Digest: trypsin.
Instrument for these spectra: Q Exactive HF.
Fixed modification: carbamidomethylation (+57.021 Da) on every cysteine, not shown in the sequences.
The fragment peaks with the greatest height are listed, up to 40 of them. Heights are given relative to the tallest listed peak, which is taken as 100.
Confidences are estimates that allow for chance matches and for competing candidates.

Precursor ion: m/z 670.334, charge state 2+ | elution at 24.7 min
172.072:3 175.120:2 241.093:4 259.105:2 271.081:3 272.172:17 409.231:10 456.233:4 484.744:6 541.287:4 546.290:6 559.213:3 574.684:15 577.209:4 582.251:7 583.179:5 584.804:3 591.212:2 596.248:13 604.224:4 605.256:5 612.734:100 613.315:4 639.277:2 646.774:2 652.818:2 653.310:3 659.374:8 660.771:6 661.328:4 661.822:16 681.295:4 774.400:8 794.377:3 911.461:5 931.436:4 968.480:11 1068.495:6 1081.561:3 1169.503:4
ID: NGSLGHDIHHPR, 0.99
Intensity explained: 43%
Order not shown by the fragments: none
Assignments: 175.120 [y1]; 272.172 [y2]; 409.231 [y3]; 546.290 [y4]; 659.374 [y5]; 774.400 [y6]; 911.461 [y7]; 456.233 [y7^2]; 968.480 [y8]; 484.744 [y8^2]; 1081.561 [y9]; 541.287 [y9^2]; 584.804 [y10^2]; 613.315 [y11^2]; 172.072 [b2]; 259.105 [b3]; 681.295 [b7]; 794.377 [b8]; 931.436 [b9]; 1068.495 [b10]; 241.093 [b3-H2O]; 661.328 [prec-H2O^2]; 661.822 [prec-NH3^2]